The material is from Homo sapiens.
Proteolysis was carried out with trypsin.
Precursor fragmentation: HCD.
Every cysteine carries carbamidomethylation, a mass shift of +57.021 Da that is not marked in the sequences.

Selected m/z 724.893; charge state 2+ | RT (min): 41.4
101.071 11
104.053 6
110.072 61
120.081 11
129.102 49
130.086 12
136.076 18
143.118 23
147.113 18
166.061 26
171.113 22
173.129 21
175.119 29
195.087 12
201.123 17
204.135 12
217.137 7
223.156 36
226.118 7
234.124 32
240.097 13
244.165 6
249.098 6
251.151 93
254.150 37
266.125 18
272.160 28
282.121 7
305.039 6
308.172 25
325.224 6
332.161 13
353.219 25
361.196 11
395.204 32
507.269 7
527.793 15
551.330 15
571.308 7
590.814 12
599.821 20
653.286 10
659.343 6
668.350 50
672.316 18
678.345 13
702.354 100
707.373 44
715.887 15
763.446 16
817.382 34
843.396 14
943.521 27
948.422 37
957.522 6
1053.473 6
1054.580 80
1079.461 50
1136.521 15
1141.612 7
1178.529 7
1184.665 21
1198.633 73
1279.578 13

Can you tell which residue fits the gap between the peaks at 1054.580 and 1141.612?
Observed 87.032, residue mass 87.032, matched to serine (S).

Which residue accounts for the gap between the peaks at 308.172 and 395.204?
A residue mass of 87.032, that of serine (S), matches the observed gap of 87.032.

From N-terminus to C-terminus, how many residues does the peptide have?
Number of residues: 14.

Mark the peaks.
175.119 y1 +R; 763.446 y7; 957.522 y9 +GH; 1054.580 y10 +P; 527.793 y10++; 1141.612 y11 +S; 571.308 y11++; 1198.633 y12 +G; 599.821 y12++; 668.350 y13++ +H; 251.151 b2 +LH; 308.172 b3 +G; 395.204 b4 +S; 590.814 y12-H2O++; 659.343 y13-H2O++; 223.156 a2; 715.887 prec-H2O++; 266.125 GHA internal; 282.121 HGS internal; 110.072 immonium H; 120.081 immonium F

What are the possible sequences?
LHGSPGHAFTLVGR
How sure: 99%
Other contenders: -

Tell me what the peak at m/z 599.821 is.
Peak at m/z 599.821, assigned y12++: the last 12 residues (GSPGHAFTLVGR), charge 2+.

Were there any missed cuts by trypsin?
No missed sites.